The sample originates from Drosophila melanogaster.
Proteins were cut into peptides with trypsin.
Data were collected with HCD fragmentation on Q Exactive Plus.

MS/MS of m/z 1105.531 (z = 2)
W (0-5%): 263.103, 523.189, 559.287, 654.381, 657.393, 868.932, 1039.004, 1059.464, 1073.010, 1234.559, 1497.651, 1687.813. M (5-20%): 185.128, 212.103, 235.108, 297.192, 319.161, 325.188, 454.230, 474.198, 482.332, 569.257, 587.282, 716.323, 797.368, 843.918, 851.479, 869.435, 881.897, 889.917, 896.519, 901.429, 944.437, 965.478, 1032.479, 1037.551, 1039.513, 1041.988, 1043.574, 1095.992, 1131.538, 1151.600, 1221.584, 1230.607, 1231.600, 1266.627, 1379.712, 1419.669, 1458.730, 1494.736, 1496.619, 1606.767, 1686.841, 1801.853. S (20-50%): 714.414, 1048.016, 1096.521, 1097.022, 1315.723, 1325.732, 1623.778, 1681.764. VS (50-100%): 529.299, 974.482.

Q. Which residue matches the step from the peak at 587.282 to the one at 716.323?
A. Observed difference: 129.041. Matching residue: glutamate (E). Residue mass: 129.043.

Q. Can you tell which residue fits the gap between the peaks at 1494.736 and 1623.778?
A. gap=129.042; residue=glutamate (E); residue mass=129.043

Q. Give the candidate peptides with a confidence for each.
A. DFPNIEDLDNWHGKPLGDK
Assignment confidence: confident, 99%

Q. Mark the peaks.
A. internal PN (212.103); a2 (235.108); b2 (263.103); y3 (319.161); internal PNI (325.188); internal PNIE (454.230); b4 (474.198); y5 (529.299); a5 (559.287); internal PNIED (569.257); b5 (587.282); y6 (657.393); y7 (714.414); b6 (716.323); y8 (851.479); y15++ (868.932); y15++ M+1 (869.435); b15++ (889.917); b8 (944.437); y17-H2O++ (965.478); y17++ (974.482); b18++ (1032.479); y9 (1037.551); y18-H2O++ (1039.004); y18-NH3++ (1039.513); y18++ (1048.016); b9 (1059.464); prec-H2O++ (1096.521); prec-NH3++ (1097.022); y10 (1151.600); y11 (1266.627); y12 (1379.712); y13 (1494.736); y14 (1623.778); b14 (1681.764)

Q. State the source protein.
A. transketolase (Tkt, Q9VHN7), residues 249 to 267.